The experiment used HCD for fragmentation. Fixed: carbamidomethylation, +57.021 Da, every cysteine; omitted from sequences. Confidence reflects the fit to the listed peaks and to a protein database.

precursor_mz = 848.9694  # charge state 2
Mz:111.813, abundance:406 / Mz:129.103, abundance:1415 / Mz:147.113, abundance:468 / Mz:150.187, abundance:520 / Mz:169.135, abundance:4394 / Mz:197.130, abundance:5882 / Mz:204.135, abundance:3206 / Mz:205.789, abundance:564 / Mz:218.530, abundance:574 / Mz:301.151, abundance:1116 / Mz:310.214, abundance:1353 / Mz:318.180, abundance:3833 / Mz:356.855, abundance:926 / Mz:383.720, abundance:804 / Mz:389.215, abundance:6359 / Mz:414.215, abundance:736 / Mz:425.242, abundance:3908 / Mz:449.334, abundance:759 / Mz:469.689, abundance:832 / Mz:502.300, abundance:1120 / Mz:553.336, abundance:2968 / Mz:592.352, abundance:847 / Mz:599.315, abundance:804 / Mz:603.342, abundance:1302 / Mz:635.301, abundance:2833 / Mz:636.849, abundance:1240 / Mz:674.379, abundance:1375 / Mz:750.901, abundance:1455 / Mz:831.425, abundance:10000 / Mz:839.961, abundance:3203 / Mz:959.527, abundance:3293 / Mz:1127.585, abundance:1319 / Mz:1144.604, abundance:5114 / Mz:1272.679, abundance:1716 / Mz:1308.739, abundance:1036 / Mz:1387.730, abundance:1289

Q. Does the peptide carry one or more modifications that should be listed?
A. No, none.

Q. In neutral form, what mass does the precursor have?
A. 1695.924 Da, which is the difference m/z − 1.00728 multiplied by 2.

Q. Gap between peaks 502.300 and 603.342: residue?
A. Taking the difference yields 101.042, in agreement with threonine (T), residue mass 101.048.

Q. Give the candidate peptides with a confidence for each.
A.
1) PVLDKGQGEVATIANGK, secure, 99%

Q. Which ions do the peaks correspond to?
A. {"y4+": 389.215, "b2+": 197.130, "y12+": 1144.604, "a2+": 169.135, "b4+": 425.242, "y3+": 318.180, "y10+": 959.527, "y2+": 204.135, "p-H2O++": 839.961, "b5+": 553.336, "y13+": 1272.679, "y15++": 750.901, "y1-H2O+": 129.103, "y7+": 674.379, "b3+": 310.214, "y12-NH3+": 1127.585, "y6+": 603.342, "y14+": 1387.730, "y13++": 636.849, "y5+": 502.300, "y3-NH3+": 301.151, "b13+": 1308.739, "b6-H2O+": 592.352, "y1+": 147.113}

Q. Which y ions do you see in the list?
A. y1, y2, y3, y4, y5, y6, y7, y10, y12, y13, y14 and y15.

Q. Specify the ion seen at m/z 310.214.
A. The signal at m/z 310.214 is annotated b3+: the first 3 residues (PVL), charge 1+.

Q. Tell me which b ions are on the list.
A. b2, b3, b4, b5 and b13.

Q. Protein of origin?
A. C-Jun-amino-terminal kinase-interacting protein 3 (MAPK8IP3, Q9UPT6), residues 869 to 885.